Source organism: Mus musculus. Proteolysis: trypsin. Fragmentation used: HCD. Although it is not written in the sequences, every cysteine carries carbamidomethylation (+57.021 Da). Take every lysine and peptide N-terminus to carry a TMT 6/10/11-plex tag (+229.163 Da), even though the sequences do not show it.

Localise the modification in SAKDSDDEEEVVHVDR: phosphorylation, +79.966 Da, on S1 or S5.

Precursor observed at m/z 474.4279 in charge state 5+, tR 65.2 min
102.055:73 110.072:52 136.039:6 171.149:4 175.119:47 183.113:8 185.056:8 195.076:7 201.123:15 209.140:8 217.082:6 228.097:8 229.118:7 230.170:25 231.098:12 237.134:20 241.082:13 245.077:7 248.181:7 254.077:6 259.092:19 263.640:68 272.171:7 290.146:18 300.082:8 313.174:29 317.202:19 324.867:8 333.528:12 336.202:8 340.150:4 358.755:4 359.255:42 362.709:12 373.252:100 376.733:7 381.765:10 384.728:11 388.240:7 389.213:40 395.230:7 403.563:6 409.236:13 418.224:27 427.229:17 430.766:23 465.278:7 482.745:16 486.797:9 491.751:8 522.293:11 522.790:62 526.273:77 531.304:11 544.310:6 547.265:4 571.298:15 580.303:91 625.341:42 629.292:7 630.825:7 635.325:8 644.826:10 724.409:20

Localized to S5: SAKDS[Phospho]DDEEEVVHVDR. With the modification on S5 there is a fit to b1+ at 317.202, b3++ at 373.252 and b4++ at 430.766; with it on S1 there is not.

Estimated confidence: very strong
Marked peaks: 102.055 is imm(E) | 110.072 is imm(H) | 175.119 is y1+ | 201.123 is internal EV-CO | 209.140 is internal VH-CO | 217.082 is internal DE-CO | 229.118 is internal EV | 230.170 is tag ion | 231.098 is internal EE-CO | 237.134 is internal VH | 241.082 is internal EE-H2O | 245.077 is internal DE | 259.092 is internal EE | 263.640 is y4++ | 290.146 is y2+ | 313.174 is y5++ | 317.202 is b1+ | 336.202 is internal VVH | 362.709 is y6++ | 373.252 is b3++ | 388.240 is b2+ | 389.213 is y3+ | 418.224 is y7-H2O++ | 427.229 is y7++ | 430.766 is b4++ | 465.278 is b5-H3PO4++ | 482.745 is y8-H2O++ | 491.751 is y8++ | 522.790 is b6-H3PO4++ | 526.273 is y4+ | 547.265 is y9-H2O++ | 580.303 is b7-H3PO4++ | 625.341 is y5+ | 629.292 is b7++ | 644.826 is b8-H3PO4++ | 724.409 is y6+